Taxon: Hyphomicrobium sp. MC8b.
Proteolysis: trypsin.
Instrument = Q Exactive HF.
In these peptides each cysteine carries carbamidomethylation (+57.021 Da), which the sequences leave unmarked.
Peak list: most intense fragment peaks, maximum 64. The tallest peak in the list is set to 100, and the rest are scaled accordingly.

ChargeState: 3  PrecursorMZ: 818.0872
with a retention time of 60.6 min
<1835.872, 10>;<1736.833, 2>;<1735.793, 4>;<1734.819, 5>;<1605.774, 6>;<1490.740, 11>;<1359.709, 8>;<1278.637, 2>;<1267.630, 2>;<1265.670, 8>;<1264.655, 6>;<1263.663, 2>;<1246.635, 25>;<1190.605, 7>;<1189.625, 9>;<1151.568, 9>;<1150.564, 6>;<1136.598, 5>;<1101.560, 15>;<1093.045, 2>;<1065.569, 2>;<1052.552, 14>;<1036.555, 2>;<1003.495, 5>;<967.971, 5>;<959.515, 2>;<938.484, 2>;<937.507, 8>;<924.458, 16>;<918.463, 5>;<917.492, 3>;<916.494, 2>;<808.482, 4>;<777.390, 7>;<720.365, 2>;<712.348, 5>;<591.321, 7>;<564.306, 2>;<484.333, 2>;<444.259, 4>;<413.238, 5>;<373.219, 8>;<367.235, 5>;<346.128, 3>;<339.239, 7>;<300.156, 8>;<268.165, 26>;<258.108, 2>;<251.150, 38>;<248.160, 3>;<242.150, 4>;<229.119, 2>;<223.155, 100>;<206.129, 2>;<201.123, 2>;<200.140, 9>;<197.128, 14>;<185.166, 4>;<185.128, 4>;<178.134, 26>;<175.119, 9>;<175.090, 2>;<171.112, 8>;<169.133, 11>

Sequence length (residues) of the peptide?
22 residues.

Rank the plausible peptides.
1. HIPVAVTEDMIGHKFGEFAPTR: secure

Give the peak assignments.
169.133 -> int PV-CO, 171.112 -> int VA, 175.119 -> y1, 197.128 -> int PV, 201.123 -> int VT, 223.155 -> a2, 251.150 -> b2, 268.165 -> int PVA, 367.235 -> int PVAV, 373.219 -> y3, 444.259 -> y4, 591.321 -> y5, 720.365 -> y6, 777.390 -> y7, 924.458 -> y8, 967.971 -> y17(2+), 1003.495 -> y18(2+), 1052.552 -> y9, 1093.045 -> y20-NH3(2+), 1101.560 -> y20(2+), 1189.625 -> y10, 1246.635 -> y11, 1263.663 -> b12, 1359.709 -> y12, 1490.740 -> y13, 1605.774 -> y14, 1734.819 -> y15, 1835.872 -> y16

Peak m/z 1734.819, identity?
Peak m/z 1734.819 -> y15: the last 15 residues (EDMIGHKFGEFAPTR), charge 1+.